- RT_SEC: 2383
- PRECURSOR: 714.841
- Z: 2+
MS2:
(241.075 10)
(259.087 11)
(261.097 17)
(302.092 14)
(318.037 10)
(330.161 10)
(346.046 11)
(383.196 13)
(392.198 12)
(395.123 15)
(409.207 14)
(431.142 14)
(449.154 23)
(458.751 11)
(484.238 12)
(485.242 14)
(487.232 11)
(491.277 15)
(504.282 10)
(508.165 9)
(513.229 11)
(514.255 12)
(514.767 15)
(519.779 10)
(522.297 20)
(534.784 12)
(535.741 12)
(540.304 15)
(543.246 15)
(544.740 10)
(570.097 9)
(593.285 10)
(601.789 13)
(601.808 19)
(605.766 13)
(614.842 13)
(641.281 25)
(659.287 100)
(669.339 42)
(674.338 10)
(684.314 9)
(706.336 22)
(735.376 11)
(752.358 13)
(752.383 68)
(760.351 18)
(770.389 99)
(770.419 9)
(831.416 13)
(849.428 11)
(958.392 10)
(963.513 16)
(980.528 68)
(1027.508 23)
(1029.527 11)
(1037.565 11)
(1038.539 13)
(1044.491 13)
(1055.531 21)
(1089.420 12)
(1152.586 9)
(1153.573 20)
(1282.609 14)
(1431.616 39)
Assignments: 449.154 y4 | 659.287 y6 +PI | 760.351 y7 +T | 540.304 b5 | 669.339 b6 +E | 770.389 b7 +T | 980.528 b9 +PI | 1037.565 b10 +G | 1152.586 b11 +D | 431.142 y4-H2O | 641.281 y6-H2O | 409.207 b4-H2O | 522.297 b5-H2O | 752.383 b7-H2O | 849.428 b8-H2O | 706.336 prec-NH3++ | 383.196 int(PIGD)
Proposed peptides:
#1 EPISLETPIGDEE (prob. 99%)
Molecular formula: C61H97N13O26
Calculated monoisotopic mass: 1427.6668 Da
Bond coverage: 6 of 12
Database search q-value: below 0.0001
From protein: RNA polymerase sigma factor RpoD (rpoD, P52324)
Location: 542-554
Organism: Caulobacter vibrioides
Neutral mass: 1427.667 Da
Termini: one end was not made by the enzyme

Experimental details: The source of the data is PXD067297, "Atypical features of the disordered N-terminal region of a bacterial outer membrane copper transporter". Derived from Caulobacter vibrioides NA1000. Proteins were digested with trypsin. The measurements were made on timsTOF Pro.